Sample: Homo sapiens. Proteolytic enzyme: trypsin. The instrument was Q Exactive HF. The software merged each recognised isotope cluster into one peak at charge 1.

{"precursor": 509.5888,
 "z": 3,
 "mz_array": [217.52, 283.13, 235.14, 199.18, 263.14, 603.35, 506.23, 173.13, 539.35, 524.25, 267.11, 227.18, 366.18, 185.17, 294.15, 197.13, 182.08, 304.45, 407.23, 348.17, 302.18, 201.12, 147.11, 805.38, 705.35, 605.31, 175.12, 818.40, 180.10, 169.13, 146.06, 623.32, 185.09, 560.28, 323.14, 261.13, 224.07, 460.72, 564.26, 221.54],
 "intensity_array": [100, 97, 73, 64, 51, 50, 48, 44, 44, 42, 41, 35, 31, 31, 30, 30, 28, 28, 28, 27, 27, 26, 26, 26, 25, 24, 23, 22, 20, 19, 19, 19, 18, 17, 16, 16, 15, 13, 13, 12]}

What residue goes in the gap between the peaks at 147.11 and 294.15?
Taking the difference yields 147.04, in agreement with methionine (M) with oxidation, residue mass 147.04.

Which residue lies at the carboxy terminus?
Lysine, K.

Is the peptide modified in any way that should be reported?
Yes. To report: oxidation on M13.

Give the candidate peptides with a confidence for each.
HEVASVEGDPVIM(ox)K
Probability: 99%

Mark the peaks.
603.35 is y5+, 506.23 is b5-H2O+, 539.35 is y5-CH4SO+, 524.25 is b5+, 267.11 is b2+, 366.18 is b3+, 294.15 is y2+, 407.23 is y3+, 348.17 is b3-H2O+, 302.18 is y5++, 147.11 is y1+, 605.31 is b6-H2O+, 623.32 is b6+

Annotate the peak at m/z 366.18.
The annotation at m/z 366.18 is b3+, which stands for the first 3 residues (HEV), charge 1+.

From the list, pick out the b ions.
b2, b3, b5 and b6.

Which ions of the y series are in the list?
y1, y2, y3 and y5.

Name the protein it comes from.
Nondiscriminating glutamyl-tRNA synthetase EARS2, mitochondrial (EARS2, Q5JPH6), residues 208 to 221.